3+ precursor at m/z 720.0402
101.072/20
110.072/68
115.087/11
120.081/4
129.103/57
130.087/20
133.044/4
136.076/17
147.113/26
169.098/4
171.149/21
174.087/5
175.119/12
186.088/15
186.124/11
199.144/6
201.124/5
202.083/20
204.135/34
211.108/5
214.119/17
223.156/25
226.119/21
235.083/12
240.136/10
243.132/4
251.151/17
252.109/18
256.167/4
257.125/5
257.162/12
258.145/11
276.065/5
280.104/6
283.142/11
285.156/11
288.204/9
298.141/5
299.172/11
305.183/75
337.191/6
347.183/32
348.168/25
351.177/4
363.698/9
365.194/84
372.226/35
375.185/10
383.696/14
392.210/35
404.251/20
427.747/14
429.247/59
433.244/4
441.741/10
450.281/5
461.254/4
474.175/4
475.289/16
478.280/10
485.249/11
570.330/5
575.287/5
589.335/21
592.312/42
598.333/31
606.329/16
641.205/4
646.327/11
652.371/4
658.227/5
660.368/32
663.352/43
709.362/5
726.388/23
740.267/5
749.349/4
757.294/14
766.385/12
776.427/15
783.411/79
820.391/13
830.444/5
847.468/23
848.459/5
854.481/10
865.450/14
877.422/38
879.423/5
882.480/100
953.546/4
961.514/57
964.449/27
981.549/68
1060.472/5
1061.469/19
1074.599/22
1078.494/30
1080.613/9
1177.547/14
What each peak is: y1+ +K 147.11, y2+ +G 204.14, y3+ +T 305.18, y4+ +V 404.25, y5+ +A 475.29, y6+ +N 589.34, y7+ +A 660.37, y8+ +C(+57.02) 820.39, y9+ +G 877.42, y10+ +S 964.45, y11+ +N 1078.49, b2+ +KG 186.12, b5+ +NQG 485.25, b6+ +I 598.33, b7+ +Q 726.39, b7++ 363.70, b8+ +G 783.41, b8++ 392.21, b9+ +V 882.48, b9++ 441.74, b10+ +V 981.55, b11+ +V 1080.61, y1-H2O+ 129.10, y1-NH3+ 130.09, y11-H2O+ 1060.47, y11-NH3+ 1061.47, b2-NH3+ 169.10, b3-NH3+ 283.14, b7-NH3+ 709.36, b8-NH3+ 766.39, b8-NH3++ 383.70, b9-NH3+ 865.45, a9+ 854.48, internal-VV-CO 171.15, internal-NS-CO 174.09, internal-QG 186.09, internal-VV 199.14, internal-VT 201.12, internal-NS 202.08, internal-VN 214.12, internal-VTG-H2O 240.14, internal-GVV 256.17, internal-ANA 257.13, internal-VTG 258.15, internal-QGV 285.16, internal-QGI 299.17, imm Q 101.07, imm C(cam) 133.04
Suggested sequence: KGNQGIQGVVVNSGC(+57.02)ANAVTGK
Reliability: confident
Modified residues: carbamidomethylation on C15; Backbone bonds with an ion: 18 of 21; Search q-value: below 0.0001; Protein: Arginine biosynthesis bifunctional protein ArgJ, mitochondrial (B9K17.150, A7UWD5); Organism: Neurospora crassa; Precursor neutral mass: 2157.099 Da; Order not fixed by the main ion series: K1-G2, N3-G5

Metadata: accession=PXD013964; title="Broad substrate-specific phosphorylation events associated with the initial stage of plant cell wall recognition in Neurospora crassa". Sample organism: Neurospora crassa. The sample: strain: FGSC 2489; genotype: wild type; medium: Vogel's salts, pre-grown on 2% sucrose; treatment: D-xylose; dose: 2 mM; time: 2 minute. The digestion used trypsin. Tandem mass spectra were obtained on Q Exactive.